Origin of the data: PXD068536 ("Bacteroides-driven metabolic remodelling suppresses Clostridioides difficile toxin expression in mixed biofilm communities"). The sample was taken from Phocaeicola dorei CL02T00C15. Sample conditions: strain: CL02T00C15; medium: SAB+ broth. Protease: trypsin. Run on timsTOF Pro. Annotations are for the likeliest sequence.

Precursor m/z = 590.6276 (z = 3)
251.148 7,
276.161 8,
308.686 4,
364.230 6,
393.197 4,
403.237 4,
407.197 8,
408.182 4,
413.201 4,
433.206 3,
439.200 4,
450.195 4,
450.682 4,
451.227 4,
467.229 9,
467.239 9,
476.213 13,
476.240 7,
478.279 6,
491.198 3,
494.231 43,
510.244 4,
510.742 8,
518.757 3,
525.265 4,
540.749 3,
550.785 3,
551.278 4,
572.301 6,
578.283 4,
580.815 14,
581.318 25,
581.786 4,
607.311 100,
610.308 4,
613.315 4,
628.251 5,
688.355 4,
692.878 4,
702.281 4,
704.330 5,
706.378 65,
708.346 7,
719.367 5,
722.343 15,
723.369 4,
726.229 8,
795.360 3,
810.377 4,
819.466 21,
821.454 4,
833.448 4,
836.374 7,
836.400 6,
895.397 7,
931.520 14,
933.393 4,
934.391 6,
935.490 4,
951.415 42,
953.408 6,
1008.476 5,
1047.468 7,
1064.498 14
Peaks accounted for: {"y3": 407.197, "y4": 494.231, "y6": 706.378, "y7": 819.466, "b2": 251.148, "b3": 364.230, "b4": 478.279, "b5": 607.311, "b6": 722.343, "b7": 836.400, "b8": 951.415, "b8^2": 476.213, "b9": 1064.498, "b6-18": 704.330, "b8-18": 933.393, "b8-17": 934.391, "b9-17": 1047.468}
Top hit: IHINEDNDLVISMEK - 99%
Mods: none
Theoretical neutral mass: 1768.8665 Da
Share of listed intensity explained: 58%
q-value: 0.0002
Measured neutral mass: 1768.861 Da
Order taken from the database: I1-H2, V10-I11, M13-K15